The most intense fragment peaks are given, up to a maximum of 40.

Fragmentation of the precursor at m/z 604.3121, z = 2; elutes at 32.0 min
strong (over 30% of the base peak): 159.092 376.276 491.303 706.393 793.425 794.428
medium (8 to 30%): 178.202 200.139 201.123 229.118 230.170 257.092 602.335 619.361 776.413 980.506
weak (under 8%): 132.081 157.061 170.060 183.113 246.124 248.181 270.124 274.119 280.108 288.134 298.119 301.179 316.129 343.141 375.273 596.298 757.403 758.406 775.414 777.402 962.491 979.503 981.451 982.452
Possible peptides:
* VEWSSQDK[+229.1629] (0.99)
Modifications: a TMT 6/10/11-plex tag on K8
Chemical formula: C50[13C]4H83N12[15N]O18
Calculated mass: 1206.6084 Da
Precursor mass error: +1.1 ppm
Explained intensity: 69%
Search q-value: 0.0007
From protein: Protein-glucosylgalactosylhydroxylysine glucosidase (Pgghg, Q8BP56)
Taxon: Mus musculus
Neutral mass: 1206.610 Da
Order not shown by the fragments: V1-E2
Annotation:
y1 376.276
y2 491.303
y3 619.361
y4 706.393
y5 793.425
y6 979.503
b2 229.118
y3-NH3 602.335
y5-H2O 775.414
a2 201.123
internal WS-CO 246.124
internal WS 274.119
internal EW-CO 288.134
internal EW-H2O 298.119
internal EW 316.129
W immonium 159.092
tag ion 230.170

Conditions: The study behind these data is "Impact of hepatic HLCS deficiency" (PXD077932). Species: Mus musculus. Sample details: run type: fraction series; material: liver; genotype: Hlcs floxed; time: 24 h fasted; tmt mix: eGFP-injected control and iCre-injected Hlcs liver knockout; fraction: 9. Enzyme used for proteolysis: trypsin. Fragmentation: HCD; instrument: Orbitrap Fusion Lumos.